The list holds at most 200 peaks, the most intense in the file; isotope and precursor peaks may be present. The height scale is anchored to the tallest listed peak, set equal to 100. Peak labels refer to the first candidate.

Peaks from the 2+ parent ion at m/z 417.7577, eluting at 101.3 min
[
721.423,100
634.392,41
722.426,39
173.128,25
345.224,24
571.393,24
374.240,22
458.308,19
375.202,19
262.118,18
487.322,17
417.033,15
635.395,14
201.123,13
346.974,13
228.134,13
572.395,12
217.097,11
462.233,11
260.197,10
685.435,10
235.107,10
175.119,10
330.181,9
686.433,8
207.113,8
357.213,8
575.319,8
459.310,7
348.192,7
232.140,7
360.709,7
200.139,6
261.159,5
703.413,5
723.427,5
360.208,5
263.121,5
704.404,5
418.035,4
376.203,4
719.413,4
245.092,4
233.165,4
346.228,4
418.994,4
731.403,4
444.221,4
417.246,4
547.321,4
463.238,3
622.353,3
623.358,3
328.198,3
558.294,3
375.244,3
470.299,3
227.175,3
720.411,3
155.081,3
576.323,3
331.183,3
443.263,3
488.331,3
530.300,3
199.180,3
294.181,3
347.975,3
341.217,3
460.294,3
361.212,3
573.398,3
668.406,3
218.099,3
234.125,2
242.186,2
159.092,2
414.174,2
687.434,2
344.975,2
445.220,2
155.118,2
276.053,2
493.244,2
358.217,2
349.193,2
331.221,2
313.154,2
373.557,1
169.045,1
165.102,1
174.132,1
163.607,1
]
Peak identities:
260.20 → y2
374.24 → y3
487.32 → y4
634.39 → y5
721.42 → y6
201.12 → b2
348.19 → b3
575.32 → b5
242.19 → y2-18
357.21 → y3-17
470.30 → y4-17
703.41 → y6-18
704.40 → y6-17
330.18 → b3-18
443.26 → b4-18
558.29 → b5-17
173.13 → a2
547.32 → a5
200.14 → internal LN-28
207.11 → internal SF-28
217.10 → internal SF-18
228.13 → internal LN
233.17 → internal FL-28
235.11 → internal SF
261.16 → internal FL
341.22 → internal LNL
462.23 → internal SFLN
174.13 → a2+i
218.10 → internal SF-18+i
331.18 → b3-18+i
349.19 → b3+i
358.22 → y3-17+i
375.24 → y3+i
463.24 → internal SFLN+i
576.32 → b5+i
635.40 → y5+i
722.43 → y6+i
723.43 → y6+2i
Possible peptides:
1) ISFLNLK - firm
Chemical formula: C40H67N9O10
Mass error: -0.3 ppm
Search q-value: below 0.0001
Neutral mass: 833.501 Da
Looks chimeric with: FNLLIGR, charge 2, m/z 416.76; its peaks: y1 175.12, y2 232.14, b2 262.12, y3 345.22, b3 375.20, y4 458.31, y5 571.39, y6 685.44

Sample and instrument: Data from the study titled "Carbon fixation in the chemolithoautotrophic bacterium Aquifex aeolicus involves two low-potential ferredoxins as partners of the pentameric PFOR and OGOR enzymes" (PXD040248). Derived from Aquifex aeolicus. Conditions of this sample: strain: VF5; material: cells; medium: SME mineral medium with thiosulfate under H2/CO2; time: late exponential phase; extract: total protein extract (5% SDS), S-Trap digestion. Digestion enzyme: trypsin. Instrument: Q Exactive (fragmentation by HCD).